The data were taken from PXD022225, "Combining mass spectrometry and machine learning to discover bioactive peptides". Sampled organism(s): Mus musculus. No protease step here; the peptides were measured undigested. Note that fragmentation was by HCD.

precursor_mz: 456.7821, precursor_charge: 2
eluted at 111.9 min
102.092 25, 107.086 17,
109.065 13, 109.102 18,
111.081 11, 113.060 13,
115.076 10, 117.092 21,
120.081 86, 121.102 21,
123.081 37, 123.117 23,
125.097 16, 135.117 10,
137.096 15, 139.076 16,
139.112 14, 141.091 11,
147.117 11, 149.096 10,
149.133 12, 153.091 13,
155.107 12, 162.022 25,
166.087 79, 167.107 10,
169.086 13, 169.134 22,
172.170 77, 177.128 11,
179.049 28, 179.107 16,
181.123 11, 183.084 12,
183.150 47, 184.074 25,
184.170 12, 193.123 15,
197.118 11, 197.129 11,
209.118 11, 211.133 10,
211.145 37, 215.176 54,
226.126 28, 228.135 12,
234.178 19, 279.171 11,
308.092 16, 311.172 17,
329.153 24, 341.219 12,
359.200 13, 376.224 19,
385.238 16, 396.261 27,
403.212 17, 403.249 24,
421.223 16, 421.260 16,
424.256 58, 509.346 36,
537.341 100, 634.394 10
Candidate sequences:
- PVGGLLPLF: 0.99
Elemental formula: C46H73N9O10; Monoisotopic mass: 911.5480 Da; Precursor mass error: +1.8 ppm; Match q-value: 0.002; Residues the ladder does not order: P1-V2
Identified fragments: 120.081 is imm(F), 166.087 is y(1), 169.134 is a(2), 197.129 is b(2), 228.135 is int. GGL, 279.171 is y(2), 311.172 is b(4), 341.219 is int. GGLL, 376.224 is y(3), 396.261 is a(5), 424.256 is b(5), 509.346 is a(6), 537.341 is b(6), 634.394 is b(7)